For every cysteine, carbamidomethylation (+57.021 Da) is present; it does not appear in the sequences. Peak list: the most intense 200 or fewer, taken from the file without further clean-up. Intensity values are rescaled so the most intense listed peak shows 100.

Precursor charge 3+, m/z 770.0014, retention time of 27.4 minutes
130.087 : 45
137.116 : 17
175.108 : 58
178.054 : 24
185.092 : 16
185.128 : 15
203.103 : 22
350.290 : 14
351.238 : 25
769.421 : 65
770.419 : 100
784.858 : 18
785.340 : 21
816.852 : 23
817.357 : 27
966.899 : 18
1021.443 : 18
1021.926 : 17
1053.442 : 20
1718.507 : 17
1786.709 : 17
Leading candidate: TTSSANNPNLM[Oxidation]YQDECDR[Label:13C(6)15N(4)]R[Label:13C(6)15N(4)]
ID confidence: 0.60
Could also be: something unlisted (0.40)
Fragment annotation:
- 185.128: y1
- 351.238: y2
- 816.852: y12++
- 1053.442: y17++
- 203.103: b2
- 784.858: y12-CH4SO++
- 1021.443: y17-CH4SO++
- 185.092: b2-H2O
- 175.108: a2
- 817.357: y12++ isotope

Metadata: Experimental condition: organism: Homo sapiens; hepatitis C virus; strain: Huh7.5; material: cell lysate streptavidin pull-down; extract: biotinylated proteins, streptavidin enrichment, in-gel trypsin digest. Digestion of the proteins employed trypsin. Fragmentation: HCD; instrument: Q Exactive.